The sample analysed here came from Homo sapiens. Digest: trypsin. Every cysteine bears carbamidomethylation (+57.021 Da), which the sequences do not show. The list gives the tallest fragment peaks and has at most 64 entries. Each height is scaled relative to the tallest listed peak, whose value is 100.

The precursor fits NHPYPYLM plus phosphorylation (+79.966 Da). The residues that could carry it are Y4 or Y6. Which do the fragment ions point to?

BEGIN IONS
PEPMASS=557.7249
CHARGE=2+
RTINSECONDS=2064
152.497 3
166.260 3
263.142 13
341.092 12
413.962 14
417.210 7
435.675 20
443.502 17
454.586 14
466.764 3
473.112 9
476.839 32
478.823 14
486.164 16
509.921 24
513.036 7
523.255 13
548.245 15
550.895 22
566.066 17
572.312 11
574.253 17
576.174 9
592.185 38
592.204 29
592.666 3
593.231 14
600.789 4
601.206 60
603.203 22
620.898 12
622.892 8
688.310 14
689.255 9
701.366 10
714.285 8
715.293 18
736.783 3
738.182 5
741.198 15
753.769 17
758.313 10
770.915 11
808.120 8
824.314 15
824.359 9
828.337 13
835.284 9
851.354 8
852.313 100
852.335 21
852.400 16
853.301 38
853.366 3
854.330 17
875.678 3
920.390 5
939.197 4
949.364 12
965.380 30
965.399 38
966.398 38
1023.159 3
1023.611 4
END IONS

The peptide is NHPY[+79.9663]PYLM, with the modification on Y4. There is a fit between y4 at 523.255, b4 at 592.185 and b5 at 689.255 and Y4, and none between y4 at 523.255, b4 at 592.185 and b5 at 689.255 and Y6.

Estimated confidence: confident
Assigned peaks:
| m/z | ion |
|---|---|
| 852.313 | b6 |
| 601.206 | int(PY[+79.9663]PY) |
| 966.398 | b7 iso1 |
| 592.185 | b4 |
| 965.399 | b7 |
| 824.314 | a6 |
| 523.255 | y4 |
| 263.142 | y2 |
| 689.255 | b5 |
| 835.284 | b6-NH3 |